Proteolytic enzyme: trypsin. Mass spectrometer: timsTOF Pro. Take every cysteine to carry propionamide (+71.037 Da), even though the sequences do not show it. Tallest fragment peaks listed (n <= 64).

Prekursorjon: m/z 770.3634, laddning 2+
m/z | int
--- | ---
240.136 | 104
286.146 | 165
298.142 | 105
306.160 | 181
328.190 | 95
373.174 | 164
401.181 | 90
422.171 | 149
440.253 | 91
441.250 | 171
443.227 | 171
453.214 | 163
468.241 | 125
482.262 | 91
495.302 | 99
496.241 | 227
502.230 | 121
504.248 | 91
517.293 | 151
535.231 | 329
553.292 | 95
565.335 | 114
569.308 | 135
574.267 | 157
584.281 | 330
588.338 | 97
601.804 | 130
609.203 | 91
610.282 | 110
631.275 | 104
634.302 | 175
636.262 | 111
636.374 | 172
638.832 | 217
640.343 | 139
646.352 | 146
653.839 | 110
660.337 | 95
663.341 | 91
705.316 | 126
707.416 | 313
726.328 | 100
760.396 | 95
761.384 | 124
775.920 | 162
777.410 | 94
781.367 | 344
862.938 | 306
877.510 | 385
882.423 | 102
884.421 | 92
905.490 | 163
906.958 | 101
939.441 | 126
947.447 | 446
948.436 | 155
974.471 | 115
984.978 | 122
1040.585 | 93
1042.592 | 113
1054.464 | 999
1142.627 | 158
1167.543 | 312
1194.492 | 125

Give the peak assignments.
y9 = 1054.464, y6 = 781.367, y10++ = 584.281, y4 = 535.231, y10 = 1167.543, y2 = 306.160, y5 = 634.302, b3 = 286.146, b4 = 373.174, y8 = 939.441, b5-H2O = 468.241, y7 = 882.423

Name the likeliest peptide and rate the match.
DLGSLN[Deamidated]GTFVNDMR
Confidence in the match: secure, 99%

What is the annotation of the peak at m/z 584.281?
For m/z 584.281, the assignment is y10++: the last 10 residues (LNGTFVNDMR), charge 2+.

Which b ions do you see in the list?
b3 and b4.